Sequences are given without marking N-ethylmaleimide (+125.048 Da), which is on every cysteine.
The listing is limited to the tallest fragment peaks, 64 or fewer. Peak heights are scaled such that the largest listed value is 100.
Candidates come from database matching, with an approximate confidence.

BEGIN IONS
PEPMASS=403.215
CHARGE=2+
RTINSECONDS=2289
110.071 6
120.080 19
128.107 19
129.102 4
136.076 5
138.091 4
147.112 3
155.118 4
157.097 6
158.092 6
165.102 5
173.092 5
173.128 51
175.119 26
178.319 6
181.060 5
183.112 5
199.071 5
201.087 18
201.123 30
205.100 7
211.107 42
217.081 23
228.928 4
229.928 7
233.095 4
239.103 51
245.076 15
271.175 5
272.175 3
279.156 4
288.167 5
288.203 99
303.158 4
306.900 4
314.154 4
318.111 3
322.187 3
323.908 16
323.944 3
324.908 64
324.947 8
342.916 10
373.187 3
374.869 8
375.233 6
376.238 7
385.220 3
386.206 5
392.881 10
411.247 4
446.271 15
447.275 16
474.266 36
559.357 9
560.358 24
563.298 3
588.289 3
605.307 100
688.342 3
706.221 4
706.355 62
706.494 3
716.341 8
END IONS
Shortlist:
  VTMADLR: probable, 95%
Monoisotopic mass: 804.4164 Da; Intensity explained: 48%; Backbone bonds with an ion: 5 of 6; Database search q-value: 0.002
Ion assignments: {"158.092": "y1-NH3+", "173.128": "a2+", "175.119": "y1+", "183.112": "b2-H2O+", "201.123": "b2+", "205.100": "TM-CO internal", "233.095": "TM internal", "271.175": "y2-NH3+", "288.203": "y2+", "303.158": "y5++", "314.154": "b3-H2O+", "318.111": "MAD internal", "385.220": "y3-H2O+", "386.206": "y3-NH3+", "474.266": "y4+", "605.307": "y5+", "688.342": "y6-H2O+", "706.355": "y6+"}

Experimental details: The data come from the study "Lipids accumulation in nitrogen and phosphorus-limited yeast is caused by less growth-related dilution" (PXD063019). Species listed for the study: Yarrowia lipolytica and Rhodotorula toruloides. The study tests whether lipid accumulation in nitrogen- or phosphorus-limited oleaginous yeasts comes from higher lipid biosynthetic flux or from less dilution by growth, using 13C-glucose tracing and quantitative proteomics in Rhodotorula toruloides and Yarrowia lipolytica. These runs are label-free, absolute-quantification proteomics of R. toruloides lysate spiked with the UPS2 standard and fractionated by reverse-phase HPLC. Conditions of this sample: strain: IFO0880; material: cells; method: label-free data-dependent acquisition, Orbitrap Fusion Lumos. Proteolysis: trypsin. Acquired with HCD fragmentation.